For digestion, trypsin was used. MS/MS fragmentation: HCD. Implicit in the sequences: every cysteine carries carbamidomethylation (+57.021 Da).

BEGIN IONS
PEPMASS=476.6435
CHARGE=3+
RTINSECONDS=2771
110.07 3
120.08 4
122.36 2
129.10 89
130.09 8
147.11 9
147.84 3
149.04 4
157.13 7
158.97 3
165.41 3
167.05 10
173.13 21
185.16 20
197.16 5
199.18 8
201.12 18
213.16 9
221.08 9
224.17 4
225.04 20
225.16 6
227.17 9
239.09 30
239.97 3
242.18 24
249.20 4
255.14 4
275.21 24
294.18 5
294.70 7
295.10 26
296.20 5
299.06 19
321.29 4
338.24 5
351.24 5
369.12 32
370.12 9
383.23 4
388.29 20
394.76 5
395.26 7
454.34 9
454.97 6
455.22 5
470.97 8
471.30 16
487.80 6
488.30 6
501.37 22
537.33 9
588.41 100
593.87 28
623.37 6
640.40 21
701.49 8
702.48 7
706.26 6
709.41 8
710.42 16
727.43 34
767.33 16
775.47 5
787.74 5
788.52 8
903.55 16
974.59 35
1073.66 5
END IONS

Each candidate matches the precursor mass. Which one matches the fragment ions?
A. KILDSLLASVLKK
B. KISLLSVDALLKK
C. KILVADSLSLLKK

Candidate C. Per candidate, the matched b and y ions number 7 for A, 6 for B and 20 for C.

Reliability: firm
What each peak is: y1-18 at 129.10 | y1-17 at 130.09 | y1 at 147.11 | int SL-28 at 173.13 | int LV-28 at 185.16 | int IL-28 at 199.18 | int SL at 201.12 | int LV at 213.16 | b2-18 at 224.17 | b2-17 at 225.16 | int IL at 227.17 | b2 at 242.18 | y2 at 275.21 | y5^2 at 294.70 | b3-17 at 338.24 | y6^2 at 351.24 | y3 at 388.29 | y7^2 at 394.76 | b4 at 454.34 | precursor-17^3 at 470.97 | y9^2 at 487.80 | y4 at 501.37 | y10^2 at 537.33 | y5 at 588.41 | y11^2 at 593.87 | b6-17 at 623.37 | b6 at 640.40 | y6 at 701.49 | b7-18 at 709.41 | b7-17 at 710.42 | b7 at 727.43 | y7 at 788.52 | y8 at 903.55 | y9 at 974.59 | y10 at 1073.66